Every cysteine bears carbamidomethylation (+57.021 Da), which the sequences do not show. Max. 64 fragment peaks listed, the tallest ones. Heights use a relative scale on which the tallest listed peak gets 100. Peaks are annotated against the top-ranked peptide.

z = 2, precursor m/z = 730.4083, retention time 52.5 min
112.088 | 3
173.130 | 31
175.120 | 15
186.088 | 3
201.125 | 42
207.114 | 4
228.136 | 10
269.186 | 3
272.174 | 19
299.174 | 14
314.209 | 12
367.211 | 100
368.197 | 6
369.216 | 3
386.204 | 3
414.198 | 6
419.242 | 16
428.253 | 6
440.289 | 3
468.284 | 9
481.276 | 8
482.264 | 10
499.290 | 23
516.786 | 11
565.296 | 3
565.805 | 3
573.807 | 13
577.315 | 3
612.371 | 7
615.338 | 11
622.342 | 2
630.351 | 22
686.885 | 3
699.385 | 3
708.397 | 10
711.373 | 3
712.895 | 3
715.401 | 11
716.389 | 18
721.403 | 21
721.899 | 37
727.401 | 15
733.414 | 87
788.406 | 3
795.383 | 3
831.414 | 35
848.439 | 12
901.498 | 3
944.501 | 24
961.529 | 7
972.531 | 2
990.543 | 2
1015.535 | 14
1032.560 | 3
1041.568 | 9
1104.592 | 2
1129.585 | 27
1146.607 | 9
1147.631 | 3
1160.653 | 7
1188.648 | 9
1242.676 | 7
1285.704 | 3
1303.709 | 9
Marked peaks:
ion	m/z
y1 +R	175.12
y2 +P	272.17
y3 +F	419.24
y6 +TGR	733.41
y6^2+	367.21
y7 +D	848.44
y8 +I	961.53
y9 +A	1032.56
y9^2+	516.79
y10 +N	1146.61
y10^2+	573.81
y11^2+ +I	630.35
y12^2+ +L	686.89
b2 +SL	201.13
b3 +I	314.21
b4 +N	428.25
b5 +A	499.29
b6 +I	612.37
b7 +D	727.40
b10 +TGR	1041.57
b11 +F	1188.65
b12 +P	1285.70
y5-17	615.34
y6-18	715.40
y6-17	716.39
y7-17	831.41
y8-17	944.50
y9-17	1015.54
y10-17	1129.59
y10-17^2+	565.30
y11-17	1242.68
b5-18	481.28
b5-17	482.26
a2	173.13
a11	1160.65
parent-18^2+	721.40
parent-17^2+	721.90
int. NA	186.09
int. IN	228.14
int. INA	299.17
int. NAID	414.20
R-17 immonium	112.09
Assignment: SLINAIDTGRFPR
Match confidence: 99%
Modified residues: none
Elemental formula: C64H106N20O19
Precursor mass error: +5.3 ppm
Explained intensity: 90%
Cleavages seen: 10 of 12
From protein: COMM domain-containing protein 10 (COMMD10, Q9Y6G5)
Position in protein: 20-32
Species: Homo sapiens

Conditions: Sampled organism(s): Homo sapiens. MS/MS fragmentation: HCD.